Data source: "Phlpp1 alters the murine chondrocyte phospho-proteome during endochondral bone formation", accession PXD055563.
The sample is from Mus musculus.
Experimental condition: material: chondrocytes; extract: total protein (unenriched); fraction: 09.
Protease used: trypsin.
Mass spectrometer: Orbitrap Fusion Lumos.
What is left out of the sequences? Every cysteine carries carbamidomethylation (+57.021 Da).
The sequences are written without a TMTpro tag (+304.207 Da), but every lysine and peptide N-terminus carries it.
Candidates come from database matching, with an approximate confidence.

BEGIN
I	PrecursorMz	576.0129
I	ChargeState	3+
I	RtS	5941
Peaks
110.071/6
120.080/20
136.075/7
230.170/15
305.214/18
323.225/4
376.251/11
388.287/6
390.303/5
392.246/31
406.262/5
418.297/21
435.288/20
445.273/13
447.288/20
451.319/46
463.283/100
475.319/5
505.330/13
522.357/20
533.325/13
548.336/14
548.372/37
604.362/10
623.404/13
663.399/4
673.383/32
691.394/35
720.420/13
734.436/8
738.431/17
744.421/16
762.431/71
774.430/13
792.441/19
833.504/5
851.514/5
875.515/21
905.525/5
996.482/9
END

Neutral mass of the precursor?
The calculation (m/z − 1.00728) × 3 returns 1725.017 Da.

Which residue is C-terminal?
K, lysine.

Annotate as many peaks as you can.
mz,ion
451.32,y(1) +K
522.36,y(2) +A
623.40,y(3) +T
738.43,y(4) +D
851.51,y(5) +L
418.30,b(1) +L
533.33,b(2) +D
604.36,b(3) +A
691.39,b(4) +S
762.43,b(5) +A
875.52,b(6) +I
720.42,y(4)-H2O
833.50,y(5)-H2O
673.38,b(4)-H2O
744.42,b(5)-H2O
390.30,a(1)
505.33,a(2)
663.40,a(4)
734.44,a(5)
305.21,tag ion

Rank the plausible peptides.
LDASAILDTAK
Conf.: 99%